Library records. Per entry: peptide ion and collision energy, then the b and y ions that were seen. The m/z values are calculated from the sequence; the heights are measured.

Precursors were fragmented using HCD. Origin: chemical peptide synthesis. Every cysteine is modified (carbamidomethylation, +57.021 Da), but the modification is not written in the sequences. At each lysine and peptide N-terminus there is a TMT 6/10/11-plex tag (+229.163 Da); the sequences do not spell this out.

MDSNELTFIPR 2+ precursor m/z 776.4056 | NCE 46
175.119	51	y1
272.172	57	y2
361.211	20	b1
385.256	6	y3
476.238	58	b2
532.324	8	y4
563.270	23	b3
633.372	3	y5
677.313	56	b4
746.456	10	y6
806.355	100	b5
919.439	27	b6
1020.487	9	b7
1076.573	9	y9

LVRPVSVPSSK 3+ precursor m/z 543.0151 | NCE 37
299.716	14	b3++
324.200	34	y4++
343.254	8	b1
373.734	1	y5++
376.276	10	y1
397.776	3	b5++
441.292	24	b6++
442.323	8	b2
463.308	19	y2
490.826	15	b7++
539.353	5	b8++
550.340	33	y3
582.869	5	b9++
593.361	2	y9++
598.424	5	b3
626.385	4	b10++
642.896	8	y10++
647.393	100	y4
746.461	7	y5
794.545	1	b5
833.493	6	y6
881.577	7	b6
980.645	13	b7
1029.614	9	y8
1164.730	2	b9
1251.762	1	b10

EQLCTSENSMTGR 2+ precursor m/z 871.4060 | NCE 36
175.119	43	y1
232.140	13	y2
333.188	11	y3
359.213	80	b1
464.229	14	y4
487.271	97	b2
551.261	18	y5
600.355	77	b3
665.304	63	y6
760.386	53	b4
794.346	15	y7
861.434	45	b5
881.378	41	y8
948.466	39	b6
982.426	59	y9
1077.508	55	b7
1142.457	100	y10
1191.551	48	b8
1255.541	71	y11
1278.583	40	b9
1383.599	84	y12
1409.624	14	b10

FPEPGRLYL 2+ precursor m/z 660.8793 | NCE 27
295.165	7	y2
311.190	1	y5++
377.239	100	b1
408.249	2	y3
457.258	17	b6++
472.764	2	y8++
513.800	6	b7++
595.332	15	b8++
603.334	48	b3
718.425	36	y6
944.520	38	y8

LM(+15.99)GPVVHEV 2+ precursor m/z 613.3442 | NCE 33
247.129	4	y2
343.254	10	b1
384.188	88	y3
483.256	10	y4
490.290	100	b2
547.311	14	b3
554.805	76	b8++
644.364	1	b4
736.399	1	y7
743.432	51	b5
842.501	97	b6
883.434	1	y8
979.560	3	b7

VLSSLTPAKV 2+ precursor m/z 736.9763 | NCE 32
329.239	76	b1
442.323	49	b2
475.344	12	y2
529.355	24	b3
546.381	2	y3
616.387	22	b4
643.434	100	y4
678.437	62	b9++
729.471	39	b5
744.482	45	y5
830.518	55	b6
857.566	13	y6
944.598	17	y7
998.608	4	b8
1031.630	33	y8
1144.714	38	y9

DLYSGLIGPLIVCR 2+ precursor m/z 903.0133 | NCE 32
175.119	44	y1
335.150	14	y2
345.197	96	b1
434.218	22	y3
458.281	75	b2
547.302	11	y4
621.345	78	b3
660.386	4	y5
708.377	39	b4
757.439	24	y6
765.398	39	b5
814.460	97	y7
878.482	96	b6
927.544	53	y8
991.566	100	b7
1040.629	16	y9
1048.588	57	b8
1097.650	48	y10
1145.640	3	b9
1184.682	84	y11
1258.724	22	b10
1347.745	74	y12
1371.808	24	b11
1460.829	61	y13
1470.877	10	b12
1630.908	7	b13

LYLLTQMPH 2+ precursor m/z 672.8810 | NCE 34
156.077	36	y1
253.130	100	y2
343.254	14	b1
384.170	7	y3
506.318	11	b2
619.402	27	b3
732.486	29	b4
833.533	18	b5
961.592	48	b6
1092.632	31	b7

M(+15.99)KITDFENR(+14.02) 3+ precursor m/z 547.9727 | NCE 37
189.135	46	y1
303.178	100	y2
367.735	5	b2++
377.206	3	b1
424.277	4	b3++
432.220	3	y3
474.801	2	b4++
532.315	28	b5++
579.289	79	y4
605.849	7	b6++
633.356	46	y8++
670.370	12	b7++
694.315	18	y5
727.392	5	b8++
795.363	14	y6
908.447	11	y7

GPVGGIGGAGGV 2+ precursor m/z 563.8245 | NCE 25
118.086	43	y1
175.108	46	y2
232.129	80	y3
303.166	22	y4
360.188	24	y5
417.209	48	y6
483.313	33	b3
540.334	17	b4
597.356	48	b5
644.336	9	y9
710.440	100	b6
767.461	63	b7
824.483	61	b8
895.520	89	b9
952.541	35	b10
1009.563	26	b11

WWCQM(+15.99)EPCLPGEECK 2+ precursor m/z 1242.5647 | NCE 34
376.276	16	y1
416.250	40	b1
536.306	25	y2
602.329	24	b2
665.349	20	y3
762.359	16	b3
794.392	5	y4
851.413	6	y5
890.418	22	b4
948.466	100	y6
1037.453	6	b5
1061.550	10	y7
1166.496	13	b6
1221.581	4	y8
1318.633	39	y9
1423.579	2	b8
1536.664	4	b9
1594.711	1	y11

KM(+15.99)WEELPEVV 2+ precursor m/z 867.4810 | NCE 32
118.086	1	y1
217.155	11	y2
346.197	2	y3
443.250	46	y4
556.334	5	y5
587.428	5	b1
589.818	63	b5++
646.360	92	b6++
694.886	12	b7++
734.464	3	b2
759.407	100	b8++
808.942	41	b9++
920.543	2	b3
1049.585	3	b4
1178.628	15	b5
1291.712	27	b6

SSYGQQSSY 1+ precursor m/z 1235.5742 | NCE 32
182.081	1	y1
269.113	2	y2
317.202	26	b1
404.234	41	b2
484.204	3	y4
567.298	56	b3
624.319	50	b4
752.378	100	b5
832.347	2	y7
880.436	96	b6
919.379	2	y8
967.468	57	b7
1054.500	35	b8

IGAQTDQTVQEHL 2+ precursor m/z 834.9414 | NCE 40
269.161	91	y2
343.254	35	b1
398.203	9	y3
400.276	26	b2
471.313	44	b3
526.262	4	y4
599.371	63	b4
700.419	28	b5
726.378	2	y6
815.446	100	b6
943.505	43	b7
1044.552	36	b8
1143.621	17	b9
1271.679	8	b10
1400.722	4	b11